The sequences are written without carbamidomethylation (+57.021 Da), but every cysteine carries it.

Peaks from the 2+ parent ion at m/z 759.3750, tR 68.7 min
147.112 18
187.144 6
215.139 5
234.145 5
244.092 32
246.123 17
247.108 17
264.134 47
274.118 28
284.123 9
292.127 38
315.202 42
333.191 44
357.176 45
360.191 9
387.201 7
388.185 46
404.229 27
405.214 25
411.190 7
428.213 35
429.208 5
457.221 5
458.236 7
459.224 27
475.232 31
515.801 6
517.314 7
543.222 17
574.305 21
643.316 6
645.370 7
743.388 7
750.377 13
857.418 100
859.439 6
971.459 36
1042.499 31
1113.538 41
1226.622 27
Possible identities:
1) QYIAANPGEVCPAK, firm
Elemental formula: C66H104N18O21S; Calculated mass: 1516.7344 Da; Matched intensity: 69%; Precursor neutral mass: 1516.735 Da
Annotation: y1 = 147.112, y3 = 315.202, y4 = 475.232, y5 = 574.305, y8 = 857.418, y8++ = 429.208, y9 = 971.459, y10 = 1042.499, y11 = 1113.538, y12 = 1226.622, b2 = 292.127, b3 = 405.214, y4-H2O = 457.221, b2-H2O = 274.118, b3-H2O = 387.201, b3-NH3 = 388.185, b4-H2O = 458.236, b4-NH3 = 459.224, b6-H2O = 643.316, a2 = 264.134, p-H2O++ = 750.377, PGE internal = 284.123, PGEVC internal = 543.222

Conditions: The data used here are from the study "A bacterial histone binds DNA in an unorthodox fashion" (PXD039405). Recorded for this sample: organism: Bdellovibrio bacteriovorus; material: cells; extract: whole cell extract; method: Q Exactive, HCD, 120 min gradient. The digesting enzyme was trypsin. The spectra were recorded with HCD fragmentation.